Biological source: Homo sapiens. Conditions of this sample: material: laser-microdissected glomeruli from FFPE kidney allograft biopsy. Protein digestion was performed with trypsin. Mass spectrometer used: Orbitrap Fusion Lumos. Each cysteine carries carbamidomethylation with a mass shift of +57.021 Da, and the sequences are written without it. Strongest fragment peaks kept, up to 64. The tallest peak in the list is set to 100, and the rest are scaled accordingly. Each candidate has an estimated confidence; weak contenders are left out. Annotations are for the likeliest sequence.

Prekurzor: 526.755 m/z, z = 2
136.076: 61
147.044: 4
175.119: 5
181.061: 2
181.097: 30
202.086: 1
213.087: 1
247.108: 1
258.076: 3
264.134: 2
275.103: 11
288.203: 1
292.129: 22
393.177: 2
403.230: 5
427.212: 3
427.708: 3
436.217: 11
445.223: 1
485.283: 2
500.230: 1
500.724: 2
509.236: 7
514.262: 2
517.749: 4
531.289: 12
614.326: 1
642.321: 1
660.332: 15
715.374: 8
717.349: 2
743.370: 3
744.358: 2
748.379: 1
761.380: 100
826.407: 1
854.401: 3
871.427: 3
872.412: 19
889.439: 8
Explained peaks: y6 761.380 | imm(Y) 136.076 | b2 292.129 | y7-NH3 872.412 | y5 660.332 | y4 531.289 | b2-NH3 275.103 | y7-H2O++ 436.217 | y7 889.439 | y3 403.230 | y1 175.119 | precursor-H2O++ 517.749 | y6-H2O 743.370 | y7-H2O 871.427 | y6-NH3 744.358 | a2 264.134 | y4-NH3 514.262 | b3 393.177 | y5-H2O 642.321 | y2 288.203 | y7++ 445.223
Best match: YQTEQS[+27.9949]LR
Match confidence: 0.90
Other possibilities: nothing close
Bond coverage: 7 of 7
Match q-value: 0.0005
Precursor neutral mass: 1051.495 Da